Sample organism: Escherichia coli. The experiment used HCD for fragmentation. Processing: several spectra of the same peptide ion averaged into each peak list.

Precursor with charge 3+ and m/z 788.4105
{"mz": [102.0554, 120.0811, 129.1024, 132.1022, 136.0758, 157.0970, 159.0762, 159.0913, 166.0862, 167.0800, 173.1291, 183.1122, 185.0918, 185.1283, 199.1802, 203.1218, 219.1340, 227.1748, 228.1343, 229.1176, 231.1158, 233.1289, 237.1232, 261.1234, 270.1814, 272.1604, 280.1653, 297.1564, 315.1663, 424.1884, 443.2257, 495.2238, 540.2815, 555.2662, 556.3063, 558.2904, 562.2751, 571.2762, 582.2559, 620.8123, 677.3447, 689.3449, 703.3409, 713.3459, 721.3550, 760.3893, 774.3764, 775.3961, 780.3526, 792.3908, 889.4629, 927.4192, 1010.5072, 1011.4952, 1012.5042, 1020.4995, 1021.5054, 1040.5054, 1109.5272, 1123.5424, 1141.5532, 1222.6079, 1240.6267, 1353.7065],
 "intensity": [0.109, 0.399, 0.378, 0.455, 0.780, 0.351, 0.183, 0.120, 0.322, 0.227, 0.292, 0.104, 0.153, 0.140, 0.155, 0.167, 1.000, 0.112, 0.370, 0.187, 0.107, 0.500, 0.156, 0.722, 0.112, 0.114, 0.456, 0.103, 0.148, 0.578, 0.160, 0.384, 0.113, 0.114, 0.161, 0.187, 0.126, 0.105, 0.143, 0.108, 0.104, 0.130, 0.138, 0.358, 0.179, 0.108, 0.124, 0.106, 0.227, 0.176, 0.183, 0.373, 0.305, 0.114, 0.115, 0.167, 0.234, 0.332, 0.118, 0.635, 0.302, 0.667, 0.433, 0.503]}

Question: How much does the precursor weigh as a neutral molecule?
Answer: With 1.00728 as the proton mass, (m/z − 1.00728) × 3 = 2362.210 Da.

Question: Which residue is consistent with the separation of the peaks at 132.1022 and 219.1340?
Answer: Observed 87.0318, residue mass 87.0320, matched to serine (S).

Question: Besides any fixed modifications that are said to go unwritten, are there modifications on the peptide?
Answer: No, there is none to report.

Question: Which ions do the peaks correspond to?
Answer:
m/z 102.0554: imm E
m/z 120.0811: imm F
m/z 132.1022: y1+
m/z 136.0758: imm Y
m/z 157.0970: int PS-CO
m/z 159.0762: int AS
m/z 167.0800: int PS-H2O
m/z 185.0918: int PS
m/z 219.1340: y2+
m/z 229.1176: b2+
m/z 233.1289: int PY-CO
m/z 261.1234: int PY
m/z 272.1604: y3-H2O+
m/z 424.1884: int PYY
m/z 495.2238: int PYYA
m/z 558.2904: int PSLPY
m/z 562.2751: b10-H2O++
m/z 571.2762: b10++
m/z 582.2559: int PYYAS
m/z 620.8123: b11++
m/z 713.3459: y6+
m/z 721.3550: int PSLPYY
m/z 760.3893: b14-H2O++
m/z 780.3526: b7+
m/z 927.4192: b8+
m/z 1010.5072: y9+
m/z 1011.4952: y9+ M+1
m/z 1012.5042: a9+
m/z 1040.5054: b9+
m/z 1123.5424: b10-H2O+
m/z 1141.5532: b10+
m/z 1222.6079: b11-H2O+
m/z 1240.6267: b11+
m/z 1353.7065: b12+

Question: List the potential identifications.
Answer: IDDAEVHFLTVIPSLPYYASL (99%)

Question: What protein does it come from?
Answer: Universal stress protein F (uspF, P37903), residues 30 to 50.